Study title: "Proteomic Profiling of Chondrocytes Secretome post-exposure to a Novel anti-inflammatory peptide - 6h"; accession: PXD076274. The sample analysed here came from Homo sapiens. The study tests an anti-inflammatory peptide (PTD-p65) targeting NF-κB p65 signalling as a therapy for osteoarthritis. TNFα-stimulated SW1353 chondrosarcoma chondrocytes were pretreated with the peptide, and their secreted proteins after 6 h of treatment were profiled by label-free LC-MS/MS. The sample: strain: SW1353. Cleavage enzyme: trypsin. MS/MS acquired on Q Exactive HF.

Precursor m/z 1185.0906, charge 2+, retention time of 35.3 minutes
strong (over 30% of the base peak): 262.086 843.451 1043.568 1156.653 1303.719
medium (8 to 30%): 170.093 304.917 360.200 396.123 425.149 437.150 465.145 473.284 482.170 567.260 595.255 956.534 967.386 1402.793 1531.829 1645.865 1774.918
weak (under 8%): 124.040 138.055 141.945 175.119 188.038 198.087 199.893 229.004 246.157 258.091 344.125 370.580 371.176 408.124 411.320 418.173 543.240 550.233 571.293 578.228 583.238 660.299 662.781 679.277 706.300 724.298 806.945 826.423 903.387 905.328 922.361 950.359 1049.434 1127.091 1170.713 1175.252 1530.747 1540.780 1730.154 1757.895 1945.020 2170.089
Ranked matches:
* [Carbamidomethyl]-GM[Oxidation]YGIENEVFLSLPC[Carbamidomethyl]ILNAR	80%
Precursor neutral mass: 2368.167 Da
Identified fragments:
- y1, 175.119
- b2-CH4SO, 198.087
- y2, 246.157
- int. PC[Carbamidomethyl], 258.091
- b2, 262.086
- y3, 360.200
- int. LPC[Carbamidomethyl], 371.176
- b4-CH4SO, 418.173
- b3, 425.149
- y4, 473.284
- b4, 482.170
- a5, 567.260
- b5, 595.255
- b6-CH4SO, 660.299
- b6, 724.298
- y7-NH3, 826.423
- y7, 843.451
- b8-CH4SO, 903.387
- b8-NH3, 950.359
- y8, 956.534
- b8, 967.386
- y9, 1043.568
- b9-NH3, 1049.434
- y10, 1156.653
- y11, 1303.719
- y12, 1402.793
- y13, 1531.829
- y14, 1645.865
- y15-NH3, 1757.895
- y15, 1774.918
- y17, 1945.020